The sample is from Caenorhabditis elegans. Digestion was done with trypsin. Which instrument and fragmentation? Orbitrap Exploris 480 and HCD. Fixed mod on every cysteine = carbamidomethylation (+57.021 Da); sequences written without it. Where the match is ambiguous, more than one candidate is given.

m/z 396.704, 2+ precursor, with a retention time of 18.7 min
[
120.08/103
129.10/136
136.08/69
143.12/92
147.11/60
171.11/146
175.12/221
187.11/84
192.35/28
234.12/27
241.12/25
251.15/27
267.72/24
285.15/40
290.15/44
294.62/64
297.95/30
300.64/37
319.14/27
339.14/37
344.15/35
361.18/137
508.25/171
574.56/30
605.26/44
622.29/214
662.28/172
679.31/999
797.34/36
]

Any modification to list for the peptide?
Modifications to report: none.

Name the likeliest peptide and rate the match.
1. IGNFADR (prob. 99%)

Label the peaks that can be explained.
679.31,y6
175.12,y1
622.29,y5
662.28,y6-NH3
508.25,y4
171.11,b2
361.18,y3
120.08,immonium F
143.12,a2
290.15,y2
605.26,y5-NH3
285.15,b3
344.15,y3-NH3
319.14,int GNF

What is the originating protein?
Receptor expression-enhancing protein (yop-1, Q9N4G8), residues 160 to 166.

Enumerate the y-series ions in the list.
y1, y2, y3, y4, y5 and y6.

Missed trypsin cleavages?
Missed sites: 0.

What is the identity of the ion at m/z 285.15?
The signal at m/z 285.15 corresponds to b3, namely the first 3 residues (IGN), charge 1+.